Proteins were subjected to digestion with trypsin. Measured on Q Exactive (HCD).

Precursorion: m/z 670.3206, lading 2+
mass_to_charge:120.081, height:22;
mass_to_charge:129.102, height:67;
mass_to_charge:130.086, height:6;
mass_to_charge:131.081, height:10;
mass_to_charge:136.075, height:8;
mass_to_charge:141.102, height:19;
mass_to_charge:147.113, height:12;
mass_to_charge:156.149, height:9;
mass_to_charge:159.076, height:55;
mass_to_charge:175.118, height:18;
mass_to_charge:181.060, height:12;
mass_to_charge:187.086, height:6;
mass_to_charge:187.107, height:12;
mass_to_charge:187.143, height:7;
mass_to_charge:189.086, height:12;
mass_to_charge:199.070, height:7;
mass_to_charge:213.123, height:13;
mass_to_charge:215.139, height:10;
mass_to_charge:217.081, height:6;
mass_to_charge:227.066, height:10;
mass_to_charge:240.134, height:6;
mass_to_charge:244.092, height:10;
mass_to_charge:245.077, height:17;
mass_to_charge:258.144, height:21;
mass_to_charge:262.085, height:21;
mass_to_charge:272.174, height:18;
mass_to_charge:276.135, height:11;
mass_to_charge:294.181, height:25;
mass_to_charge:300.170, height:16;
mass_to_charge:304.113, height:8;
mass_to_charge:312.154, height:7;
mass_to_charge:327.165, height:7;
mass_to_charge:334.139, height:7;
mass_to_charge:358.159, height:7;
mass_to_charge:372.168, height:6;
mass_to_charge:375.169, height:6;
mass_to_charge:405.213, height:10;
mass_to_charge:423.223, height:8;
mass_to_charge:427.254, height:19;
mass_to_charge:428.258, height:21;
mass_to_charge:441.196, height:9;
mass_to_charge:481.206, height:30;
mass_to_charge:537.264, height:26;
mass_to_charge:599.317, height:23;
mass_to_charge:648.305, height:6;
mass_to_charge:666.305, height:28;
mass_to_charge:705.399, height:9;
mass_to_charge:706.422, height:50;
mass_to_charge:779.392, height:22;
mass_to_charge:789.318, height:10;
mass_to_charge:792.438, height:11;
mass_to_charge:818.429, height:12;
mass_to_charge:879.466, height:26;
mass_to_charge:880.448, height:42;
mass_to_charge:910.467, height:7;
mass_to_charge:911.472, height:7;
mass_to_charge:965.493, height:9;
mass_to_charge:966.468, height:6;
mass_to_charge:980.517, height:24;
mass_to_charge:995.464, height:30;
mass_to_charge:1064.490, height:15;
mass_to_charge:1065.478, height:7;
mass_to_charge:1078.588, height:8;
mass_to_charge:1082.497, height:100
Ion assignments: [(120.081, "immonium F"), (129.102, "y1-H2O+"), (130.086, "y1-NH3+"), (131.081, "a2+"), (147.113, "y1+"), (159.076, "b2+"), (187.107, "int(VS)"), (187.143, "int(TL-CO)"), (189.086, "int(N[Deamidated]T-CO)"), (199.070, "int(N[Deamidated]T-H2O)"), (215.139, "int(TL)"), (217.081, "int(N[Deamidated]T)"), (240.134, "b3-H2O+"), (244.092, "int(EN)"), (258.144, "b3+"), (294.181, "y2+"), (304.113, "int(SN[Deamidated]T)"), (327.165, "b4-H2O+"), (405.213, "y3-H2O+"), (423.223, "y3+"), (537.264, "y4+"), (666.305, "y5+"), (779.392, "y6+"), (995.464, "y8+"), (1064.490, "y9-H2O+"), (1065.478, "y9-NH3+"), (1082.497, "y9+")]
Top candidate: TGVSN[Deamidated]TLENEFK, 99%
PTMs: deamidation on N5; Elemental formula: C57H90N14O23; Explained intensity: 51%; Cleavages seen: 9 of 11; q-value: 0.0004; Residues whose order the peaks leave open: T1-G2, N5-T6